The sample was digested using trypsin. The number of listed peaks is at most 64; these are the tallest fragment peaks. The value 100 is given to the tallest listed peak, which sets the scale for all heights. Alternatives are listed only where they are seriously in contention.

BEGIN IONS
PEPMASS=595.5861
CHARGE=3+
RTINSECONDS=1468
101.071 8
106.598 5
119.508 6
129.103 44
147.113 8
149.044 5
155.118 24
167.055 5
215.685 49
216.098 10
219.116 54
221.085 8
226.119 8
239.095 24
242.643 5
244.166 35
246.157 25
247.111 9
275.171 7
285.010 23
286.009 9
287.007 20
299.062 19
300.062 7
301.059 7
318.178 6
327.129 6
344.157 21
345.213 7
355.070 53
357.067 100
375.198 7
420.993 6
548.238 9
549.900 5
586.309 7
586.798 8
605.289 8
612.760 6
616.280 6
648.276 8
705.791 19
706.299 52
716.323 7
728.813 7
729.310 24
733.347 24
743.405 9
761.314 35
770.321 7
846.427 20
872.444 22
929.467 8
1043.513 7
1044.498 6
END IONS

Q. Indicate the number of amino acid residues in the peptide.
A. Peptide length = 15 residues.

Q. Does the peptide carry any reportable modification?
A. Yes. Modification entry: oxidation on M1 and oxidation on M7.

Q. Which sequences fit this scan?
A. M[Oxidation]VQDAEM[Oxidation]NKSEDEAR
Probability: 99%

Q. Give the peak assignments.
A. 101.071 (Imm-Q) | 219.116 (a(2)) | 246.157 (y(2)) | 247.111 (b(2)) | 375.198 (y(3)) | 548.238 (y(9)^2+) | 612.760 (y(10)^2+) | 706.299 (y(6)) | 761.314 (y(13)-17^2+)

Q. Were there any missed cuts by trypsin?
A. 1, namely after K9.

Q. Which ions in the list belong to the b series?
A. b2.

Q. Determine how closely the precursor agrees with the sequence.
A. The m/z should be 595.5857 in theory, so the error is +0.7 ppm.